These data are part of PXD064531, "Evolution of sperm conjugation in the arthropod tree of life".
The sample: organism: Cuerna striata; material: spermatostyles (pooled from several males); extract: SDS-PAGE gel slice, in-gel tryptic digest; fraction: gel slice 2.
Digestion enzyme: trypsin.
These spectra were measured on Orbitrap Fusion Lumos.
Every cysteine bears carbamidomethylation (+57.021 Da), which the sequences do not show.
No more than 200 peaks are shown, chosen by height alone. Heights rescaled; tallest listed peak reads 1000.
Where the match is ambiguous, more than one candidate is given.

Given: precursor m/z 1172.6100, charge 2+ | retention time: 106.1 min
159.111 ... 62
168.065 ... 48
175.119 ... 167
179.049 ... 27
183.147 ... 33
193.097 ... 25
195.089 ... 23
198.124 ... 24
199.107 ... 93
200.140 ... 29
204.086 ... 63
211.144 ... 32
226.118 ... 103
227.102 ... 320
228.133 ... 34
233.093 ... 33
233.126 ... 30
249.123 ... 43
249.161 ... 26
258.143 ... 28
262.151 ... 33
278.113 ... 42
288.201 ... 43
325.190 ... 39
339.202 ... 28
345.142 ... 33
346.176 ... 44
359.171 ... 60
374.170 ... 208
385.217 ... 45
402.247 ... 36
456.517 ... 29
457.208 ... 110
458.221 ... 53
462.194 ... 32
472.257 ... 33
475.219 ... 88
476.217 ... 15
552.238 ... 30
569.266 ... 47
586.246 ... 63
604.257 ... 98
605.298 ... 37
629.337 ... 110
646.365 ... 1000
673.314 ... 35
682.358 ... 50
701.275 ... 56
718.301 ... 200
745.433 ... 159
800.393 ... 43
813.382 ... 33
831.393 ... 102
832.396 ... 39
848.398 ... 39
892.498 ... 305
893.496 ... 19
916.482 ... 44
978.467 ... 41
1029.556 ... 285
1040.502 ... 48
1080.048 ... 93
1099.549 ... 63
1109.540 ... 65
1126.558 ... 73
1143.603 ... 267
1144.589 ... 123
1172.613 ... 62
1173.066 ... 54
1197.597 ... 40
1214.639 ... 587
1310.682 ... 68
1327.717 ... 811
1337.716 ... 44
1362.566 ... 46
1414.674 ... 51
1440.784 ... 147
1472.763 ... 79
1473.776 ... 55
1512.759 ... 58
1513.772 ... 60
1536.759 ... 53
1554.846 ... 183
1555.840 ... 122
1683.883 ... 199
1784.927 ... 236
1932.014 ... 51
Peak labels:
175.12  y1 +R
288.20  y2 +I
402.25  y3 +N
646.37  y5 +PF
745.43  y6 +V
892.50  y7 +F
1029.56  y8 +H
1143.60  y9 +N
1214.64  y10 +A
1327.72  y11 +L
1440.78  y12 +I
1554.85  y13 +N
1683.88  y14 +E
1784.93  y15 +T
1932.01  y16 +F
800.39  b14(2+)
385.22  y3-17
629.34  y5-17
1126.56  y9-17
1197.60  y10-17
1310.68  y11-17
159.11  a2
199.11  internal PE-28
200.14  internal NI-28
227.10  internal PE
228.13  internal NI
249.12  internal FT
345.14  internal TEN
359.17  internal PFN
374.17  internal PEF
458.22  internal TENI
472.26  internal PFNI
475.22  internal PEFT
604.26  internal PEFTE
718.30  internal PEFTEN
893.50  y7 13C
1555.84  y13 13C
Best hit: SVPEFTENILANHFVPFNIR
Confidence: 99%
Could also be: n/a
Chemical formula: C109H162N28O30
Theoretical neutral mass: 2343.2012 Da
Measured neutral mass: 2343.205 Da
Specificity: one end was not made by the enzyme
Order taken from the database: S1-E4, P16-F17